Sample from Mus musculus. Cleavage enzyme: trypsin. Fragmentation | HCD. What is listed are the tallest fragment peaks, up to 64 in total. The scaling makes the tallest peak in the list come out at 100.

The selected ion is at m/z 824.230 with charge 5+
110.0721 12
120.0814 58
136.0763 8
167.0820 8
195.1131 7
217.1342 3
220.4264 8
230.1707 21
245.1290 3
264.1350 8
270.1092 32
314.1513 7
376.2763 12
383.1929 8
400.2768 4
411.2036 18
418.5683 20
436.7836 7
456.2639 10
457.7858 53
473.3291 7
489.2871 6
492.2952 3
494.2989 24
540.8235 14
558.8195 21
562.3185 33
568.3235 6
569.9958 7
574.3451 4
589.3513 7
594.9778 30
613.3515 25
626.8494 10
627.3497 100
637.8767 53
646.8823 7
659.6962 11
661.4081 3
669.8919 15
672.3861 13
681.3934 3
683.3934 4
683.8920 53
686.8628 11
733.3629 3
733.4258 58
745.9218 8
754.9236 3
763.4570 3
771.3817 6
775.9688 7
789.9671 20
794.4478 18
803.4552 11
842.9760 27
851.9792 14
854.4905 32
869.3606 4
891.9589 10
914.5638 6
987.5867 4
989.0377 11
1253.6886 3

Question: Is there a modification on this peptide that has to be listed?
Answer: Yes, it has a TMT 6/10/11-plex tag on the N-terminus, a TMT 6/10/11-plex tag on K3, phosphorylation on S20, phosphorylation on S24 and a TMT 6/10/11-plex tag on K30.

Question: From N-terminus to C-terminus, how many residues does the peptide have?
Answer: The peptide has 30 residues.

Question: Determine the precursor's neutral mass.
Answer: 4116.114 Da, i.e. (m/z − 1.00728) × 5.

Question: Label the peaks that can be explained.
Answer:
627.3497 → b7^2
120.0814 → imm. F
733.4258 → b9^2
637.8767 → y10-H3PO4^2
683.8920 → b8^2
457.7858 → y6^2
854.4905 → b11^2
270.1092 → int(PGD)
494.2989 → b5^2
230.1707 → tag ion
558.8195 → b6^2
418.5683 → b7^3
789.9671 → b10^2
540.8235 → y8-H3PO4^2
110.0721 → imm. H
376.2763 → y1
989.0377 → b14^2
686.8628 → y10^2
659.6962 → b14^3
456.2639 → b8^3
891.9589 → y14-H3PO4^2
383.1929 → int(PGDL)
589.3513 → y9-H3PO4^2
569.9958 → b11^3
436.7836 → b4^2
195.1131 → int(PP)
489.2871 → b9^3
914.5638 → y6
400.2768 → b2
987.5867 → b5
492.2952 → y7-H3PO4^2
217.1342 → int(FP-CO)
661.4081 → y4
1253.6886 → b7
245.1290 → int(FP)

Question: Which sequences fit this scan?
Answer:
1. [TMT6plex]-GIK[TMT6plex]DDEHIVLEPGDLFPPFS[Phospho]PPPS[Phospho]PRGEVK[TMT6plex]: 0.99